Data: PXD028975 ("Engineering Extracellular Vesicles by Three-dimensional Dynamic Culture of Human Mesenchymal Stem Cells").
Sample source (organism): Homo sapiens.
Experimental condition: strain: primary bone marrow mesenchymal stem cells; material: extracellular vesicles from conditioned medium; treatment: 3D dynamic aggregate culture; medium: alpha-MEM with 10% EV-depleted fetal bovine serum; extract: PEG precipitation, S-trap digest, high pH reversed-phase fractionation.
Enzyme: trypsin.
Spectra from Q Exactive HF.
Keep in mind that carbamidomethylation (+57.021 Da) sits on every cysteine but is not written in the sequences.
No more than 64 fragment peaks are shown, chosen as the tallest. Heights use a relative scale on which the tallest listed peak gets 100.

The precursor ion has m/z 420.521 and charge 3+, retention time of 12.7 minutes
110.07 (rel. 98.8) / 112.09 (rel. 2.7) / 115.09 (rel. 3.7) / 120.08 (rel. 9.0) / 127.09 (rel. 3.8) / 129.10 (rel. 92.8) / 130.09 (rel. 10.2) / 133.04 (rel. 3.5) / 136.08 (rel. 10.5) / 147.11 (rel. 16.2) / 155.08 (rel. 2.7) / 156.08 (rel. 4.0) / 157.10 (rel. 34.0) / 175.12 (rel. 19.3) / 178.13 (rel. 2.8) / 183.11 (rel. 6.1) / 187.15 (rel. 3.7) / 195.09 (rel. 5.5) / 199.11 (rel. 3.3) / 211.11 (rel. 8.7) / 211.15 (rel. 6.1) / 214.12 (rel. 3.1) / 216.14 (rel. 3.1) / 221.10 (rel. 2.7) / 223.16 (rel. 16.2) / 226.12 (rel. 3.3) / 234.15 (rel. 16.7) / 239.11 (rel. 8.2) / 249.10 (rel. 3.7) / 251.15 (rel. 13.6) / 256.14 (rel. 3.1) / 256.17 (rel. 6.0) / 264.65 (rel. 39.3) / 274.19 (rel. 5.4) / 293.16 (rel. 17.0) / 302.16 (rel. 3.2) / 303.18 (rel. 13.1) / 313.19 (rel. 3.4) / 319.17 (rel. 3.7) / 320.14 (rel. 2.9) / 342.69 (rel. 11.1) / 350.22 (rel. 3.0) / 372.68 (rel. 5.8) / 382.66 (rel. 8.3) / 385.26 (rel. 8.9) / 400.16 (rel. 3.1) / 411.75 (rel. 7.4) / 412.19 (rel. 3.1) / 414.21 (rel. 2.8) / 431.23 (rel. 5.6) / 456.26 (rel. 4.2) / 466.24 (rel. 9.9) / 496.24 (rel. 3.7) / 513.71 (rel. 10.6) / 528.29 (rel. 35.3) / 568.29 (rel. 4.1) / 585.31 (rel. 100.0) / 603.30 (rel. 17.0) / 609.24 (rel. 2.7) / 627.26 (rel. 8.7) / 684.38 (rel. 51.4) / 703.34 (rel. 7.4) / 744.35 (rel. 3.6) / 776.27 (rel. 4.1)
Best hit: HICSEHFDSK 0.70; anything else 0.30
Precursor neutral mass: 1258.541 Da
Labelled peaks: 147.11 y1, 234.15 y2, 496.24 y4, 251.15 b2, 627.26 b5, 382.66 b6 2+, 513.71 b8 2+, 129.10 y1-H2O, 130.09 y1-NH3, 216.14 y2-H2O, 372.68 y6-H2O 2+, 609.24 b5-H2O, 223.16 a2, 400.16 HFD internal, 110.07 imm(H), 120.08 imm(F), 133.04 imm(C(cam))